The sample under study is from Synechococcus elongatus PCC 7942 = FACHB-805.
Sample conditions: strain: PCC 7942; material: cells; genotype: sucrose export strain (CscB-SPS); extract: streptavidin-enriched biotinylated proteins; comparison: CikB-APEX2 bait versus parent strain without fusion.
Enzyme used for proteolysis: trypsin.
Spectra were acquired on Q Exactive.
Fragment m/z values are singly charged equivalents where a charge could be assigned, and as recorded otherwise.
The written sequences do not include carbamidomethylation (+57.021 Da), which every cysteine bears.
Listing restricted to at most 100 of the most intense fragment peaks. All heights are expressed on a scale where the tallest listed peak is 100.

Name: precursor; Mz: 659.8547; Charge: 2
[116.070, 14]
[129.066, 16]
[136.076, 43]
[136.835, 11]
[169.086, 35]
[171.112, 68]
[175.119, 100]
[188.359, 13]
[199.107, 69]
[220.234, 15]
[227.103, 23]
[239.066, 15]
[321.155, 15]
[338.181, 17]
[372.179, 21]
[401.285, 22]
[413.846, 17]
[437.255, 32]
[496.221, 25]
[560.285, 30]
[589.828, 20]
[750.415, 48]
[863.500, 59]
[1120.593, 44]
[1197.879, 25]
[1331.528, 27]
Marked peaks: 175.119 -> y1 +R; 338.181 -> y2 +Y; 437.255 -> y3 +V; 750.415 -> y6 +DVV; 863.500 -> y7 +L; 1120.593 -> y9 +EQ; 199.107 -> b2 +TP; 321.155 -> y2-NH3; 171.112 -> a2; 227.103 -> PE internal; 136.076 -> imm Y
Rank 1: TPEQLDVVVYR (0.99)
Chemical formula: C59H95N15O19 | Monoisotopic mass: 1317.6929 Da | Cleavages seen: 6 of 10 | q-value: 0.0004 | Measured neutral mass: 1317.695 Da | Residues the ladder does not order: T1-P2, E3-Q4, D6-V8